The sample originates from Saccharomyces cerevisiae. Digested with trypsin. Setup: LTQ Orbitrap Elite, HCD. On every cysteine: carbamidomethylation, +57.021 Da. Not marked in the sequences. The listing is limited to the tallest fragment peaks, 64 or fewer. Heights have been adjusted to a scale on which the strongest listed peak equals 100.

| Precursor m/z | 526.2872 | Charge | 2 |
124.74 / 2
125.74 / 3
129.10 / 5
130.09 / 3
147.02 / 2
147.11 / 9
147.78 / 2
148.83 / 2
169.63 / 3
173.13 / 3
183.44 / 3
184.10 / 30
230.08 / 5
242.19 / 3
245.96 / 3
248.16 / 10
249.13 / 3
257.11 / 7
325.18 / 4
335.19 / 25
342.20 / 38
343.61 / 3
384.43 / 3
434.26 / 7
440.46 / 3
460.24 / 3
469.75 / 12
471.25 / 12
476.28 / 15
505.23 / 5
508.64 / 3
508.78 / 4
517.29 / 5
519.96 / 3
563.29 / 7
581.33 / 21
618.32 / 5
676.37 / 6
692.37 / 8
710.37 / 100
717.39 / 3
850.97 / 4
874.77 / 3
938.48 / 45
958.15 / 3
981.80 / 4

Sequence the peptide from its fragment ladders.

The precursor appears at m/z 526.2872 with charge 2+; its neutral mass is 1050.560 Da.

y series, reading in from the C-terminus, initial value water plus a proton (19.018):
y1 147.11: +128.09 = K
y2 248.16: +101.05 = T
y3 335.19: +87.03 = S
y4 434.26: +99.07 = V
y5 581.33: +147.07 = F
y6 710.37: +129.04 = E
y 938.48: +228.11 = a gap, perhaps D + L/I, or E + V, or M + P
Last y ion to MH+: 113.09 = L/I

b series, read from the N-terminus, beginning at a proton (1.007):
b 342.20: +341.19 = a gap (residues unknown)
b 471.25: +129.05 = E
b 618.32: +147.07 = F
b 717.39: +99.07 = V
Spacing between the final b ion and MH+ minus water: 316.17 = a gap (residues unknown)

Together the steps give L[228.11]EFVSTK, with each open stretch written as its mass. Mass does not tell L from I, so L stands for either.

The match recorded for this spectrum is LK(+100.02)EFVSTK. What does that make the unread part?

228.11 = K(+100.02) (calculated 228.111)
The peptide's calculated mass is 1050.560 Da.

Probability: 99%
Peak labels: 129.10 y1-H2O; 130.09 y1-NH3; 147.11 y1; 248.16 y2; 325.18 b2-NH3; 335.19 y3; 342.20 b2; 434.26 y4; 469.75 y7^2; 471.25 b3; 505.23 internal K(+100.02)EF; 517.29 parent-H2O^2; 581.33 y5; 618.32 b4; 692.37 y6-H2O; 710.37 y6; 717.39 b5; 938.48 y7